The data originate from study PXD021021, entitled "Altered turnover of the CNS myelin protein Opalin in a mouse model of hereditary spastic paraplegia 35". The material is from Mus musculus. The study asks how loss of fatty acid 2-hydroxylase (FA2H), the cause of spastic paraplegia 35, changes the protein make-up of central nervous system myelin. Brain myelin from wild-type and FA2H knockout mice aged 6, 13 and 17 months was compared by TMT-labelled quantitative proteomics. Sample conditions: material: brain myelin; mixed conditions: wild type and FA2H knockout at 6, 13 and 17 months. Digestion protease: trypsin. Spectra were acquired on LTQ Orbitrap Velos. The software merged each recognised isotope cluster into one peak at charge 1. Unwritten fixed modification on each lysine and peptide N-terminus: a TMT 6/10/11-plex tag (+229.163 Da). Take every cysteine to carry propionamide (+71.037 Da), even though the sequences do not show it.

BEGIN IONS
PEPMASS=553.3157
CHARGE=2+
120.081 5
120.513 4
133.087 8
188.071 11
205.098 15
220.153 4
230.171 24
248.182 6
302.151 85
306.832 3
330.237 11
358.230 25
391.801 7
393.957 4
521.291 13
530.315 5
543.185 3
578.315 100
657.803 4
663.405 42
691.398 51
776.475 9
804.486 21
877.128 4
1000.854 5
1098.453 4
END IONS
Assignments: 205.10 y1 +W, 302.15 y2 +P, 358.23 b1 +Q, 521.29 b2 +Y, 578.32 b3 +G, 691.40 b4 +I, 804.49 b5 +I, 330.24 a1, 663.41 a4, 230.17 tag ion
ID: QYGIIPW (confident)
Precursor error: -0.2 ppm
Share of listed intensity explained: 82%
Protein's organism: Mus musculus
Measured neutral mass: 1104.617 Da
Residues whose order the peaks leave open: none